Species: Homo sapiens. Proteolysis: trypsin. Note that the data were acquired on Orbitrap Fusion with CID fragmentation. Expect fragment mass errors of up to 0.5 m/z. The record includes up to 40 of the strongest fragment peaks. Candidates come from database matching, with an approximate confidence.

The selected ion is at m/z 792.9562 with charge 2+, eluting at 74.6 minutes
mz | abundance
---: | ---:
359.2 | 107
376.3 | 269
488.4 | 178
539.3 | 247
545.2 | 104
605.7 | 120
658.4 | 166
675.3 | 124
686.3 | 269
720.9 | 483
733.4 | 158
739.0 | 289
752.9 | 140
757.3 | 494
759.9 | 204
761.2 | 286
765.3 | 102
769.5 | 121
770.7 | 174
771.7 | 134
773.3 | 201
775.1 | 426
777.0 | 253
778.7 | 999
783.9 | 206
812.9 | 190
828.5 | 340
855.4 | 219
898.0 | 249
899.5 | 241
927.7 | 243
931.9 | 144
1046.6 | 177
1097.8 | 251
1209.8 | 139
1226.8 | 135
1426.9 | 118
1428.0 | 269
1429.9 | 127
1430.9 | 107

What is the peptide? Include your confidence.
- (+229.16)-EEGLK(+42.01)AFYK(+229.16): 99%

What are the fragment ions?
757.3 [y4], 828.5 [b5], 376.3 [y1], 686.3 [y3], 1097.8 [y7], 539.3 [y2], 899.5 [b6], 783.9 [precursor-H2O++], 488.4 [b2], 1046.6 [b7], 658.4 [b4], 1226.8 [y8], 359.2 [b1], 545.2 [b3]

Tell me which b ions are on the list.
b1, b2, b3, b4, b5, b6 and b7.